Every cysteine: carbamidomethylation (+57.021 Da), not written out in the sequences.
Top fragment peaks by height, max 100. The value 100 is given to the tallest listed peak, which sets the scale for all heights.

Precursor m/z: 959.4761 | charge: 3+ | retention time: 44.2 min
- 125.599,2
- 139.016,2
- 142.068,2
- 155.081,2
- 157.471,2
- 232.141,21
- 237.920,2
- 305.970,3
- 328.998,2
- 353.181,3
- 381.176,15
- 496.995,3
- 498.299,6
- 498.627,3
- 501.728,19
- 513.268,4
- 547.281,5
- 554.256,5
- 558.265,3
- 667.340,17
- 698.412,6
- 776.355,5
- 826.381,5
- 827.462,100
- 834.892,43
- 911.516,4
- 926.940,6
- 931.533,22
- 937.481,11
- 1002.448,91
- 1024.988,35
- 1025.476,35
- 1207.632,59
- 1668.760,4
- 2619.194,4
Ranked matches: {"RLLDSLEPPGEPGPSTNIPENDTVDGR as its M+1 isotope": "90%"}
Formula: C121H195N35O46; Intensity explained: 80%; Precursor neutral mass: 2875.406 Da (M+1 peak); Stretches of unproven order: R1-D4, S5-L6, P8-E11, P12-N17, P19-E20, N21-D22, T23-D25, G26-R27
Peaks accounted for: [(232.141, "y2"), (547.281, "y5"), (776.355, "y7"), (1002.448, "y9"), (501.728, "y9^2"), (558.265, "y10^2"), (1668.760, "y16"), (834.892, "y16^2"), (1024.988, "y20^2"), (498.299, "b4"), (698.412, "b6"), (827.462, "b7"), (1207.632, "b11"), (937.481, "b18^2"), (826.381, "y16-NH3^2"), (155.081, "internal PG"), (381.176, "internal EPPG"), (513.268, "internal PSTNI"), (554.256, "internal PGPSTN")]

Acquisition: Sampled organism(s): Homo sapiens. For these spectra the fragmentation method was HCD.